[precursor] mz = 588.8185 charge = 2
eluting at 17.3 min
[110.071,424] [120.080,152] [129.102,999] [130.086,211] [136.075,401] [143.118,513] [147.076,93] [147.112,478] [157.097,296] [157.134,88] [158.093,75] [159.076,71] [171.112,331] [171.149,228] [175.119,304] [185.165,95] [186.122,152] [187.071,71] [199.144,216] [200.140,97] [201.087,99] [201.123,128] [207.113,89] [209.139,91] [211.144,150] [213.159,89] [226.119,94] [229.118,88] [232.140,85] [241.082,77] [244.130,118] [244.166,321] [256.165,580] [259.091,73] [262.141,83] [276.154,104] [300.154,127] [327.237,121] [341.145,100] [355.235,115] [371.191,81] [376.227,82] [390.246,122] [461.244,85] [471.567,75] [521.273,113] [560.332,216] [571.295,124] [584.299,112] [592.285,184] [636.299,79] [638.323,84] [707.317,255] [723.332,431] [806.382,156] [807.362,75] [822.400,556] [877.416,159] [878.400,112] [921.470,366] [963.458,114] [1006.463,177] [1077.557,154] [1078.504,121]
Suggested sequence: VGVVVSDKMDK
Confidence in the match: 0.99
Monoisotopic mass: 1175.6220 Da
Precursor error: +0.4 ppm
Matched intensity: 39%
Bonds covered: 9 of 10
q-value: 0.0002
Measured neutral mass: 1175.622 Da
Stretches of unproven order: K8-M9
What each peak is: 147.112 (y1), 262.141 (y2), 521.273 (y4), 636.299 (y5), 723.332 (y6), 822.400 (y7), 921.470 (y8), 1077.557 (y10), 157.097 (b2), 256.165 (b3), 355.235 (b4), 130.086 (y1-NH3), 244.130 (y2-H2O), 129.102 (a2), 327.237 (a4)

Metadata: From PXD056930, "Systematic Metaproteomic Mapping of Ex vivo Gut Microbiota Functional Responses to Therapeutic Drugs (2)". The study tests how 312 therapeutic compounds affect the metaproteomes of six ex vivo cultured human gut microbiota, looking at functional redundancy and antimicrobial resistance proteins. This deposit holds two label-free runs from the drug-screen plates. Recorded for this sample: organism: human gut metagenome; material: feces (ex vivo cultured gut microbiota). The proteins had been digested by trypsin. The measurements used Orbitrap Exploris 480 as the mass spectrometer and HCD for fragmentation.